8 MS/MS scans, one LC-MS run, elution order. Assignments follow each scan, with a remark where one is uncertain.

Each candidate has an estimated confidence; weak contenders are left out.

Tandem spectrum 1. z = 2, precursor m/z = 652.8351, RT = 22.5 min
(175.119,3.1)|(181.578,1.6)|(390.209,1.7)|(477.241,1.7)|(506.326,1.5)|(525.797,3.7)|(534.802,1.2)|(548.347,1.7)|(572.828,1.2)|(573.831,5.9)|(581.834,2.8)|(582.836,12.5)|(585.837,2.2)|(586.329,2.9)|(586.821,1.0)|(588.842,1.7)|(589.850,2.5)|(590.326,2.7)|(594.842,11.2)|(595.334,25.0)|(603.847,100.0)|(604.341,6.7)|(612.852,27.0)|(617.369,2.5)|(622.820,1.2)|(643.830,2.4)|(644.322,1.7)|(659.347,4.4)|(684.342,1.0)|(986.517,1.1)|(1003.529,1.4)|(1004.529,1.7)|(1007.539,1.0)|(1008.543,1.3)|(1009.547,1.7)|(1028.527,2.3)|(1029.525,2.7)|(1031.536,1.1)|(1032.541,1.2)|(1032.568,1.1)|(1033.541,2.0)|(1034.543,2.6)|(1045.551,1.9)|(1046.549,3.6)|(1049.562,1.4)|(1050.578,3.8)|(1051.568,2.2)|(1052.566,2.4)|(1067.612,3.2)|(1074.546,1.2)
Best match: (tmtpro)-SRS(ph)LSGTGR
Estimated probability: 98%
Order not shown by the fragments: S1-R2, G6-G8
Peak identities:
(175.119,3.1) (y1)|(181.578,1.6) (none)|(390.209,1.7) (y4)|(477.241,1.7) (y5)|(506.326,1.5) (none)|(525.797,3.7) (none)|(534.802,1.2) (none)|(548.347,1.7) (b2)|(572.828,1.2) (none)|(573.831,5.9) (none)|(581.834,2.8) (none)|(582.836,12.5) (none)|(585.837,2.2) (none)|(586.329,2.9) (none)|(586.821,1.0) (none)|(588.842,1.7) (none)|(589.850,2.5) (none)|(590.326,2.7) (y6)|(594.842,11.2) (none)|(595.334,25.0) (none)|(603.847,100.0) (parent-H3PO4++)|(604.341,6.7) (none)|(612.852,27.0) (none)|(617.369,2.5) (b3-H3PO4)|(622.820,1.2) (none)|(643.830,2.4) (parent-H2O++)|(644.322,1.7) (parent-NH3++)|(659.347,4.4) (y7-H3PO4)|(684.342,1.0) (none)|(986.517,1.1) (none)|(1003.529,1.4) (none)|(1004.529,1.7) (none)|(1007.539,1.0) (none)|(1008.543,1.3) (none)|(1009.547,1.7) (none)|(1028.527,2.3) (none)|(1029.525,2.7) (none)|(1031.536,1.1) (none)|(1032.541,1.2) (none)|(1032.568,1.1) (b8-H3PO4)|(1033.541,2.0) (none)|(1034.543,2.6) (none)|(1045.551,1.9) (none)|(1046.549,3.6) (none)|(1049.562,1.4) (none)|(1050.578,3.8) (none)|(1051.568,2.2) (none)|(1052.566,2.4) (none)|(1067.612,3.2) (none)|(1074.546,1.2) (none)

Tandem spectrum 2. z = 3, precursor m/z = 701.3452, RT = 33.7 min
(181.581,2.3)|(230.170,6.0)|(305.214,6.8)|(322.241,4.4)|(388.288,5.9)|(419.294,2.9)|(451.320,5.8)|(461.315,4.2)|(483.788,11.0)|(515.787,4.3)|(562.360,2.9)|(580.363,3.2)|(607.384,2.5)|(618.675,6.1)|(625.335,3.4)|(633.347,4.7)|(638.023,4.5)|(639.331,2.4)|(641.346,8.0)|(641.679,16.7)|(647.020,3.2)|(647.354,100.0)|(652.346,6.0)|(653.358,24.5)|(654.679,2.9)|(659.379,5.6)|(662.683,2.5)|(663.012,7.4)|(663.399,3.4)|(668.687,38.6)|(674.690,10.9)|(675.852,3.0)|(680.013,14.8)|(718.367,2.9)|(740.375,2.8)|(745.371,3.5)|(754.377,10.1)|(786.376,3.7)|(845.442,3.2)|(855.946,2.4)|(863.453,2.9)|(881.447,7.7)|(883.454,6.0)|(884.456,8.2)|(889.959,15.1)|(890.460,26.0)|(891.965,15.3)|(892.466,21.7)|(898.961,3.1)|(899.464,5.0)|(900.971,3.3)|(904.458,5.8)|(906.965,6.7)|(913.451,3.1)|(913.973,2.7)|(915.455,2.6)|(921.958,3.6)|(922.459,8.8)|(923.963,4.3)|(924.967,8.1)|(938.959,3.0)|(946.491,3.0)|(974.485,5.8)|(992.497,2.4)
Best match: (tmtpro)-RES(ph)GEEFRM(ox)EK(tmtpro)
Estimated probability: 90%
Order not shown by the fragments: E2-E6, F7-M9
Peak identities:
(181.581,2.3) (none)|(230.170,6.0) (none)|(305.214,6.8) (tag ion)|(322.241,4.4) (none)|(388.288,5.9) (none)|(419.294,2.9) (none)|(451.320,5.8) (y1)|(461.315,4.2) (b1)|(483.788,11.0) (y5-CH4SO++)|(515.787,4.3) (y5++)|(562.360,2.9) (a2)|(580.363,3.2) (y2)|(607.384,2.5) (none)|(618.675,6.1) (none)|(625.335,3.4) (none)|(633.347,4.7) (none)|(638.023,4.5) (none)|(639.331,2.4) (b8-H3PO4++)|(641.346,8.0) (none)|(641.679,16.7) (none)|(647.020,3.2) (none)|(647.354,100.0) (none)|(652.346,6.0) (none)|(653.358,24.5) (none)|(654.679,2.9) (none)|(659.379,5.6) (b3-H3PO4)|(662.683,2.5) (none)|(663.012,7.4) (none)|(663.399,3.4) (y3-CH4SO)|(668.687,38.6) (parent-H3PO4+++)|(674.690,10.9) (none)|(675.852,3.0) (none)|(680.013,14.8) (parent-CH4SO+++)|(718.367,2.9) (none)|(740.375,2.8) (none)|(745.371,3.5) (none)|(754.377,10.1) (none)|(786.376,3.7) (none)|(845.442,3.2) (b5-H3PO4)|(855.946,2.4) (none)|(863.453,2.9) (none)|(881.447,7.7) (none)|(883.454,6.0) (none)|(884.456,8.2) (none)|(889.959,15.1) (none)|(890.460,26.0) (none)|(891.965,15.3) (none)|(892.466,21.7) (none)|(898.961,3.1) (none)|(899.464,5.0) (none)|(900.971,3.3) (none)|(904.458,5.8) (none)|(906.965,6.7) (none)|(913.451,3.1) (none)|(913.973,2.7) (none)|(915.455,2.6) (none)|(921.958,3.6) (none)|(922.459,8.8) (none)|(923.963,4.3) (none)|(924.967,8.1) (none)|(938.959,3.0) (none)|(946.491,3.0) (none)|(974.485,5.8) (b6-H3PO4)|(992.497,2.4) (none)

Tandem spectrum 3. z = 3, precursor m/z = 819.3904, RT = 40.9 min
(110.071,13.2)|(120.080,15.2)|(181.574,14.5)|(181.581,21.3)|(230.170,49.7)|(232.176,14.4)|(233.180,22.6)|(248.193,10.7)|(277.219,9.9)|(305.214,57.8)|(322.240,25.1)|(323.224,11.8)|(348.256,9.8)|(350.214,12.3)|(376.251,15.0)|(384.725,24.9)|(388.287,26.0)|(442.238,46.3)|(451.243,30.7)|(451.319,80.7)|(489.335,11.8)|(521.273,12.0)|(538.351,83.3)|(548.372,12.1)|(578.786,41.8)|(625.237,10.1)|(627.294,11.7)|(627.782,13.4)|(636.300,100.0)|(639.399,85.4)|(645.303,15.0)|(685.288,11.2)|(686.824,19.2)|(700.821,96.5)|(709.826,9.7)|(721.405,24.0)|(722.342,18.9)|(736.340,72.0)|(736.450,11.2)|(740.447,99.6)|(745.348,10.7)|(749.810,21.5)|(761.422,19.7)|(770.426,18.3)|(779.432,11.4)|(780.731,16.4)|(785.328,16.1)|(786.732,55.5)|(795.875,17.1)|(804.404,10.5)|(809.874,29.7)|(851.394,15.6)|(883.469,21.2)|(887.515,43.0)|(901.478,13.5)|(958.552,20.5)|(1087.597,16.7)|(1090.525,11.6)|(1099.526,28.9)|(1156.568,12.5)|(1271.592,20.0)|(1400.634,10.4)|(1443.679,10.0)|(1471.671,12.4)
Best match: (tmtpro)-RTHS(ph)DASDDEAFTTSK(tmtpro)
Estimated probability: 70%
Competing matches: (tmtpro)-RTHSDAS(ph)DDEAFTTSK(tmtpro) (confidence 30%)
Peak identities for the first candidate:
(110.071,13.2) (imm. H)|(120.080,15.2) (imm. F)|(181.574,14.5) (none)|(181.581,21.3) (none)|(230.170,49.7) (none)|(232.176,14.4) (none)|(233.180,22.6) (none)|(248.193,10.7) (none)|(277.219,9.9) (none)|(305.214,57.8) (tag ion)|(322.240,25.1) (none)|(323.224,11.8) (none)|(348.256,9.8) (none)|(350.214,12.3) (b3++)|(376.251,15.0) (none)|(384.725,24.9) (b4-H3PO4++)|(388.287,26.0) (none)|(442.238,46.3) (b5-H3PO4++)|(451.243,30.7) (none)|(451.319,80.7) (y1)|(489.335,11.8) (none)|(521.273,12.0) (b7-H3PO4++)|(538.351,83.3) (y2)|(548.372,12.1) (none)|(578.786,41.8) (b8-H3PO4++)|(625.237,10.1) (none)|(627.294,11.7) (none)|(627.782,13.4) (none)|(636.300,100.0) (b9-H3PO4++)|(639.399,85.4) (y3)|(645.303,15.0) (none)|(685.288,11.2) (b9++)|(686.824,19.2) (none)|(700.821,96.5) (b10-H3PO4++)|(709.826,9.7) (none)|(721.405,24.0) (none)|(722.342,18.9) (none)|(736.340,72.0) (b11-H3PO4++)|(736.450,11.2) (none)|(740.447,99.6) (y4)|(745.348,10.7) (none)|(749.810,21.5) (b10++)|(761.422,19.7) (none)|(770.426,18.3) (none)|(779.432,11.4) (none)|(780.731,16.4) (none)|(785.328,16.1) (b11++)|(786.732,55.5) (parent-H3PO4+++)|(795.875,17.1) (y12++)|(804.404,10.5) (none)|(809.874,29.7) (b12-H3PO4++)|(851.394,15.6) (none)|(883.469,21.2) (b5-H3PO4)|(887.515,43.0) (y5)|(901.478,13.5) (none)|(958.552,20.5) (y6)|(1087.597,16.7) (y7)|(1090.525,11.6) (none)|(1099.526,28.9) (none)|(1156.568,12.5) (b8-H3PO4)|(1271.592,20.0) (b9-H3PO4)|(1400.634,10.4) (b10-H3PO4)|(1443.679,10.0) (none)|(1471.671,12.4) (b11-H3PO4)

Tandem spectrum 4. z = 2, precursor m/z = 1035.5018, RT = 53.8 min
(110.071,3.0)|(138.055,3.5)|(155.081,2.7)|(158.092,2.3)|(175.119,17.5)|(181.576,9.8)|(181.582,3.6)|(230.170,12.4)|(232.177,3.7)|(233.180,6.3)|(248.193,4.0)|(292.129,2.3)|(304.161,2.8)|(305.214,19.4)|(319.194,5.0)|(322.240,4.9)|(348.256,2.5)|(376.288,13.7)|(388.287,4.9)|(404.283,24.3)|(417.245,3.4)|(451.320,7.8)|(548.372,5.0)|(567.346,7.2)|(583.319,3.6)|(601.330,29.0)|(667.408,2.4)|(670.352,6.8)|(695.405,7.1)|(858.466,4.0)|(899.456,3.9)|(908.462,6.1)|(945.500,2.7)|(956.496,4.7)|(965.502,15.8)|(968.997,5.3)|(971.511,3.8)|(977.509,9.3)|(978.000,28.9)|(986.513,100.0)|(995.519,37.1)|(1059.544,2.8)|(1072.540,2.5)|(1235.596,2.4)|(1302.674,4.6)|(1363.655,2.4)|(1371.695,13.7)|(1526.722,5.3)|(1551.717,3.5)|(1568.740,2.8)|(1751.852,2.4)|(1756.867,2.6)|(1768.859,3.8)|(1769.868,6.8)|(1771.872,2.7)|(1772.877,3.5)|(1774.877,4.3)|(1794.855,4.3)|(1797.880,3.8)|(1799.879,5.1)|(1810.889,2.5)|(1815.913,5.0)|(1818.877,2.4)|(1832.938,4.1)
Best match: (tmtpro)-VYQYSNSRS(ph)PSLER
Estimated probability: 99%
Order not shown by the fragments: S7-R8, P10-S11
Peak identities:
(110.071,3.0) (none)|(138.055,3.5) (none)|(155.081,2.7) (none)|(158.092,2.3) (y1-NH3)|(175.119,17.5) (y1)|(181.576,9.8) (none)|(181.582,3.6) (none)|(230.170,12.4) (none)|(232.177,3.7) (none)|(233.180,6.3) (none)|(248.193,4.0) (none)|(292.129,2.3) (int YQ)|(304.161,2.8) (y2)|(305.214,19.4) (tag ion)|(319.194,5.0) (none)|(322.240,4.9) (none)|(348.256,2.5) (none)|(376.288,13.7) (a1)|(388.287,4.9) (none)|(404.283,24.3) (b1)|(417.245,3.4) (y3)|(451.320,7.8) (none)|(548.372,5.0) (none)|(567.346,7.2) (b2)|(583.319,3.6) (y5-H2O)|(601.330,29.0) (y5)|(667.408,2.4) (a3)|(670.352,6.8) (y6-H3PO4)|(695.405,7.1) (b3)|(858.466,4.0) (b4)|(899.456,3.9) (b13-H3PO4++)|(908.462,6.1) (none)|(945.500,2.7) (b5)|(956.496,4.7) (none)|(965.502,15.8) (none)|(968.997,5.3) (none)|(971.511,3.8) (none)|(977.509,9.3) (none)|(978.000,28.9) (none)|(986.513,100.0) (parent-H3PO4++)|(995.519,37.1) (none)|(1059.544,2.8) (b6)|(1072.540,2.5) (none)|(1235.596,2.4) (none)|(1302.674,4.6) (b8)|(1363.655,2.4) (none)|(1371.695,13.7) (b9-H3PO4)|(1526.722,5.3) (none)|(1551.717,3.5) (none)|(1568.740,2.8) (y13-H3PO4)|(1751.852,2.4) (none)|(1756.867,2.6) (none)|(1768.859,3.8) (none)|(1769.868,6.8) (none)|(1771.872,2.7) (none)|(1772.877,3.5) (none)|(1774.877,4.3) (none)|(1794.855,4.3) (none)|(1797.880,3.8) (none)|(1799.879,5.1) (none)|(1810.889,2.5) (none)|(1815.913,5.0) (none)|(1818.877,2.4) (none)|(1832.938,4.1) (none)

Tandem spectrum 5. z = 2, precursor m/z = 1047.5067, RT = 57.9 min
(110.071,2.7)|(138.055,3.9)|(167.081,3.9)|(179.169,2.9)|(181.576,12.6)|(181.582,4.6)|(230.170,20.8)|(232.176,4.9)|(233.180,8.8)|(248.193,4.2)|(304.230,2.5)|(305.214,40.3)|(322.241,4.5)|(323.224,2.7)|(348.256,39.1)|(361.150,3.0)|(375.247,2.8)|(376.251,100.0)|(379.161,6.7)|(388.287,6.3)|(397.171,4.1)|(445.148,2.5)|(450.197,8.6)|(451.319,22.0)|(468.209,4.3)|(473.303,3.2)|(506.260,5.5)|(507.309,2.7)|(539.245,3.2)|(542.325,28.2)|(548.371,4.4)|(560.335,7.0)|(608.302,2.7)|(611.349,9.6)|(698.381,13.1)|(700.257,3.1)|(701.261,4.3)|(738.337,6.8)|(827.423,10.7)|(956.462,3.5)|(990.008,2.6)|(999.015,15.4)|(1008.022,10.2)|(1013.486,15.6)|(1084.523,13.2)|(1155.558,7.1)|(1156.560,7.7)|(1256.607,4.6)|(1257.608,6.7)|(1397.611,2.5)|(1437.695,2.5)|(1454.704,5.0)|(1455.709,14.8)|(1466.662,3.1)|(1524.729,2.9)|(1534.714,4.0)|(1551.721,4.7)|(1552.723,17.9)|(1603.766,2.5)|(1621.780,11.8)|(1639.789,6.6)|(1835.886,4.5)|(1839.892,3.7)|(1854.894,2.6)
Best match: (tmtpro)-APS(ph)PTTAAGEESC(cam)K(tmtpro)
Estimated probability: 95%
Competing matches: (tmtpro)-APSPT(ph)TAAGEESC(cam)K(tmtpro) (confidence 5%)
Order not shown by the fragments: P4-T5
Peak identities for the first candidate:
(110.071,2.7) (none)|(138.055,3.9) (none)|(167.081,3.9) (none)|(179.169,2.9) (none)|(181.576,12.6) (none)|(181.582,4.6) (none)|(230.170,20.8) (none)|(232.176,4.9) (none)|(233.180,8.8) (none)|(248.193,4.2) (none)|(304.230,2.5) (none)|(305.214,40.3) (tag ion)|(322.241,4.5) (none)|(323.224,2.7) (none)|(348.256,39.1) (a1)|(361.150,3.0) (none)|(375.247,2.8) (none)|(376.251,100.0) (b1)|(379.161,6.7) (none)|(388.287,6.3) (none)|(397.171,4.1) (none)|(445.148,2.5) (none)|(450.197,8.6) (none)|(451.319,22.0) (y1)|(468.209,4.3) (none)|(473.303,3.2) (b2)|(506.260,5.5) (none)|(507.309,2.7) (none)|(539.245,3.2) (none)|(542.325,28.2) (b3-H3PO4)|(548.371,4.4) (none)|(560.335,7.0) (none)|(608.302,2.7) (none)|(611.349,9.6) (y2)|(698.381,13.1) (y3)|(700.257,3.1) (none)|(701.261,4.3) (none)|(738.337,6.8) (none)|(827.423,10.7) (y4)|(956.462,3.5) (y5)|(990.008,2.6) (none)|(999.015,15.4) (none)|(1008.022,10.2) (none)|(1013.486,15.6) (y6)|(1084.523,13.2) (y7)|(1155.558,7.1) (y8)|(1156.560,7.7) (y8 isotope)|(1256.607,4.6) (y9)|(1257.608,6.7) (y9 isotope)|(1397.611,2.5) (none)|(1437.695,2.5) (none)|(1454.704,5.0) (y11)|(1455.709,14.8) (none)|(1466.662,3.1) (none)|(1524.729,2.9) (none)|(1534.714,4.0) (none)|(1551.721,4.7) (none)|(1552.723,17.9) (none)|(1603.766,2.5) (none)|(1621.780,11.8) (none)|(1639.789,6.6) (none)|(1835.886,4.5) (none)|(1839.892,3.7) (none)|(1854.894,2.6) (none)

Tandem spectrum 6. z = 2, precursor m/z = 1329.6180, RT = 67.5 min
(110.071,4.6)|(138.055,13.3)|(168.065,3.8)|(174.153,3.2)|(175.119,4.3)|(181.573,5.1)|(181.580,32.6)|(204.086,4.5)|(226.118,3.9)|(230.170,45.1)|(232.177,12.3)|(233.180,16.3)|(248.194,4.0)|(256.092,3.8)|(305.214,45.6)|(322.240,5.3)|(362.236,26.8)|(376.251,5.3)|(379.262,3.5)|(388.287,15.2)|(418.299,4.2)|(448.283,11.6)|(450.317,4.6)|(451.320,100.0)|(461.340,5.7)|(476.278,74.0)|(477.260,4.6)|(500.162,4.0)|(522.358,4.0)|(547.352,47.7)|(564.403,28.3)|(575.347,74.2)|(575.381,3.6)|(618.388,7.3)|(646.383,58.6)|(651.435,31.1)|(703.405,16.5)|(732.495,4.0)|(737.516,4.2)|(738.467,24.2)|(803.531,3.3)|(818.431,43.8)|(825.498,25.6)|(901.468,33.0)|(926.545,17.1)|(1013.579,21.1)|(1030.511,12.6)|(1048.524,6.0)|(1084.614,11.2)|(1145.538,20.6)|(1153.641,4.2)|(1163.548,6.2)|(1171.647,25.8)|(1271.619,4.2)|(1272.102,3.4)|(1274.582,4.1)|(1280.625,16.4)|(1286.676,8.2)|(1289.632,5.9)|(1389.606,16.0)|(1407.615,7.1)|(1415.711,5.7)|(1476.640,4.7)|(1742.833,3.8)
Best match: (tmtpro)-GNVAGDT(ph)EDEDSASTSSSLK(tmtpro)
Estimated probability: 99%
Order not shown by the fragments: T7-D9
Peak identities:
(110.071,4.6) (none)|(138.055,13.3) (none)|(168.065,3.8) (none)|(174.153,3.2) (none)|(175.119,4.3) (none)|(181.573,5.1) (none)|(181.580,32.6) (none)|(204.086,4.5) (none)|(226.118,3.9) (none)|(230.170,45.1) (none)|(232.177,12.3) (none)|(233.180,16.3) (none)|(248.194,4.0) (none)|(256.092,3.8) (none)|(305.214,45.6) (tag ion)|(322.240,5.3) (none)|(362.236,26.8) (b1)|(376.251,5.3) (none)|(379.262,3.5) (none)|(388.287,15.2) (none)|(418.299,4.2) (none)|(448.283,11.6) (a2)|(450.317,4.6) (none)|(451.320,100.0) (y1)|(461.340,5.7) (none)|(476.278,74.0) (b2)|(477.260,4.6) (none)|(500.162,4.0) (none)|(522.358,4.0) (none)|(547.352,47.7) (a3)|(564.403,28.3) (y2)|(575.347,74.2) (b3)|(575.381,3.6) (none)|(618.388,7.3) (a4)|(646.383,58.6) (b4)|(651.435,31.1) (y3)|(703.405,16.5) (b5)|(732.495,4.0) (none)|(737.516,4.2) (none)|(738.467,24.2) (y4)|(803.531,3.3) (none)|(818.431,43.8) (b6)|(825.498,25.6) (y5)|(901.468,33.0) (b7-H3PO4)|(926.545,17.1) (y6)|(1013.579,21.1) (y7)|(1030.511,12.6) (b8-H3PO4)|(1048.524,6.0) (none)|(1084.614,11.2) (y8)|(1145.538,20.6) (b9-H3PO4)|(1153.641,4.2) (y9-H2O)|(1163.548,6.2) (none)|(1171.647,25.8) (y9)|(1271.619,4.2) (none)|(1272.102,3.4) (none)|(1274.582,4.1) (b10-H3PO4)|(1280.625,16.4) (parent-H3PO4++)|(1286.676,8.2) (y10)|(1289.632,5.9) (none)|(1389.606,16.0) (b11-H3PO4)|(1407.615,7.1) (none)|(1415.711,5.7) (y11)|(1476.640,4.7) (b12-H3PO4)|(1742.833,3.8) (y14-H3PO4)

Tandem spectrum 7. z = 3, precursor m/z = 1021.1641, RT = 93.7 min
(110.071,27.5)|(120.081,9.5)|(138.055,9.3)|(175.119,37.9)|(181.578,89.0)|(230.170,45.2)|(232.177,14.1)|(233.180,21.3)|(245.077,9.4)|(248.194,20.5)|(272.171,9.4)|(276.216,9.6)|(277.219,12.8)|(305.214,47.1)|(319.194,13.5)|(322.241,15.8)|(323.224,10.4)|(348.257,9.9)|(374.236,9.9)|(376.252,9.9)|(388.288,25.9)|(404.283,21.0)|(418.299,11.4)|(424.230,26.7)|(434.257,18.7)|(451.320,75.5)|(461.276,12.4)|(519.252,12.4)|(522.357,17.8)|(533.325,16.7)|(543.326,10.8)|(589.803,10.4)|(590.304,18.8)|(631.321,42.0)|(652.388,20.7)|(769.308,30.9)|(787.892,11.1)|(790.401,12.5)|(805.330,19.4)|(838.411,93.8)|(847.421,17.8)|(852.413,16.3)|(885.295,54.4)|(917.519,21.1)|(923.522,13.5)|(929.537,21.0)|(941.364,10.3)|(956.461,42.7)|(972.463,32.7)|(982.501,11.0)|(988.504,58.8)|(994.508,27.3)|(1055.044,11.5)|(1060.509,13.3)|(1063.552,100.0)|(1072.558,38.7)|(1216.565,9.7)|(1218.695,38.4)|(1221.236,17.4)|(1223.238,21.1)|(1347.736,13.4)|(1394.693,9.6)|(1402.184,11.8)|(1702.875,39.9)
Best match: (tmtpro)-ETTSDPSRT(ph)PEEEPLNLEGLVAHR
Estimated probability: 90%
Order not shown by the fragments: T2-D5, P6-R8, P10-E12, P14-E18, G19-H23
Peak identities:
(110.071,27.5) (imm. H)|(120.081,9.5) (none)|(138.055,9.3) (none)|(175.119,37.9) (y1)|(181.578,89.0) (none)|(230.170,45.2) (none)|(232.177,14.1) (none)|(233.180,21.3) (none)|(245.077,9.4) (none)|(248.194,20.5) (none)|(272.171,9.4) (none)|(276.216,9.6) (none)|(277.219,12.8) (none)|(305.214,47.1) (tag ion)|(319.194,13.5) (none)|(322.241,15.8) (none)|(323.224,10.4) (none)|(348.257,9.9) (none)|(374.236,9.9) (none)|(376.252,9.9) (none)|(388.288,25.9) (none)|(404.283,21.0) (none)|(418.299,11.4) (none)|(424.230,26.7) (none)|(434.257,18.7) (b1)|(451.320,75.5) (none)|(461.276,12.4) (none)|(519.252,12.4) (none)|(522.357,17.8) (none)|(533.325,16.7) (none)|(543.326,10.8) (none)|(589.803,10.4) (b8++)|(590.304,18.8) (none)|(631.321,42.0) (b9-H3PO4++)|(652.388,20.7) (y6)|(769.308,30.9) (none)|(787.892,11.1) (none)|(790.401,12.5) (none)|(805.330,19.4) (none)|(838.411,93.8) (b5)|(847.421,17.8) (none)|(852.413,16.3) (none)|(885.295,54.4) (none)|(917.519,21.1) (none)|(923.522,13.5) (none)|(929.537,21.0) (none)|(941.364,10.3) (none)|(956.461,42.7) (none)|(972.463,32.7) (none)|(982.501,11.0) (none)|(988.504,58.8) (parent-H3PO4+++)|(994.508,27.3) (none)|(1055.044,11.5) (none)|(1060.509,13.3) (none)|(1063.552,100.0) (y19-H3PO4++)|(1072.558,38.7) (none)|(1216.565,9.7) (none)|(1218.695,38.4) (y11)|(1221.236,17.4) (none)|(1223.238,21.1) (none)|(1347.736,13.4) (y12)|(1394.693,9.6) (none)|(1402.184,11.8) (none)|(1702.875,39.9) (y15)

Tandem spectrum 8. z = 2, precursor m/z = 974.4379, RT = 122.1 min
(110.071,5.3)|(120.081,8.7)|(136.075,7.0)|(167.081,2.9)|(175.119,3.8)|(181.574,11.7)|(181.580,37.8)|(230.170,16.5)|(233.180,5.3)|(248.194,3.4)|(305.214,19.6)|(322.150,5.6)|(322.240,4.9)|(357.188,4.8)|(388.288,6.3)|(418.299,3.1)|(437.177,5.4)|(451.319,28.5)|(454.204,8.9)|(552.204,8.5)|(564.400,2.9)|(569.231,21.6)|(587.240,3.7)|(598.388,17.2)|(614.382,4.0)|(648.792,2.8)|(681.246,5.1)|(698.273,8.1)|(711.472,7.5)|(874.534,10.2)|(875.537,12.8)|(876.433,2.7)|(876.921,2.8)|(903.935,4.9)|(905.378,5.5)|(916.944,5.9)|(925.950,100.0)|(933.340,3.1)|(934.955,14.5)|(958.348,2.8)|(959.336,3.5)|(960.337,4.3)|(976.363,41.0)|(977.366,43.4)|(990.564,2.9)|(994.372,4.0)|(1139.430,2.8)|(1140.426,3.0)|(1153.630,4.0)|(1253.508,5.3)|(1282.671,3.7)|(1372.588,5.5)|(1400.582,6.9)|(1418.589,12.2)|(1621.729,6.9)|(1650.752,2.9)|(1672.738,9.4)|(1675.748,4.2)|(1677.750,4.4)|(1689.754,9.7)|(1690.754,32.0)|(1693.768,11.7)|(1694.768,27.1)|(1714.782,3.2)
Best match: (ac)-GT(ph)RDDEYDYLFK(tmtpro)
Estimated probability: 95%
Order not shown by the fragments: G1-D8
Peak identities:
(110.071,5.3) (none)|(120.081,8.7) (imm. F)|(136.075,7.0) (imm. Y)|(167.081,2.9) (none)|(175.119,3.8) (none)|(181.574,11.7) (none)|(181.580,37.8) (none)|(230.170,16.5) (none)|(233.180,5.3) (none)|(248.194,3.4) (none)|(305.214,19.6) (tag ion)|(322.150,5.6) (none)|(322.240,4.9) (none)|(357.188,4.8) (none)|(388.288,6.3) (none)|(418.299,3.1) (none)|(437.177,5.4) (none)|(451.319,28.5) (y1)|(454.204,8.9) (b4-H3PO4)|(552.204,8.5) (none)|(564.400,2.9) (none)|(569.231,21.6) (b5-H3PO4)|(587.240,3.7) (none)|(598.388,17.2) (y2)|(614.382,4.0) (none)|(648.792,2.8) (none)|(681.246,5.1) (none)|(698.273,8.1) (b6-H3PO4)|(711.472,7.5) (y3)|(874.534,10.2) (y4)|(875.537,12.8) (none)|(876.433,2.7) (none)|(876.921,2.8) (none)|(903.935,4.9) (none)|(905.378,5.5) (none)|(916.944,5.9) (none)|(925.950,100.0) (none)|(933.340,3.1) (none)|(934.955,14.5) (none)|(958.348,2.8) (none)|(959.336,3.5) (none)|(960.337,4.3) (none)|(976.363,41.0) (b8-H3PO4)|(977.366,43.4) (b8-H3PO4 isotope)|(990.564,2.9) (none)|(994.372,4.0) (none)|(1139.430,2.8) (b9-H3PO4)|(1140.426,3.0) (b9-H3PO4 isotope)|(1153.630,4.0) (none)|(1253.508,5.3) (none)|(1282.671,3.7) (none)|(1372.588,5.5) (none)|(1400.582,6.9) (none)|(1418.589,12.2) (none)|(1621.729,6.9) (none)|(1650.752,2.9) (none)|(1672.738,9.4) (none)|(1675.748,4.2) (none)|(1677.750,4.4) (none)|(1689.754,9.7) (none)|(1690.754,32.0) (none)|(1693.768,11.7) (none)|(1694.768,27.1) (none)|(1714.782,3.2) (none)

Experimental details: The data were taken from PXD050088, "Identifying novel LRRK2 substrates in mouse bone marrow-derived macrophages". Sample source (organism): Mus musculus. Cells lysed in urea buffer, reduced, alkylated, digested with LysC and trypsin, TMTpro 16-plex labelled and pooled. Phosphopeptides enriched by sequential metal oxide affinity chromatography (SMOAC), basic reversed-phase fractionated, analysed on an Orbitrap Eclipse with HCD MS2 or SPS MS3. Sample details: material: bone marrow-derived macrophages. The digest was prepared with trypsin. Acquisition details: instrument Orbitrap Eclipse, fragmentation HCD.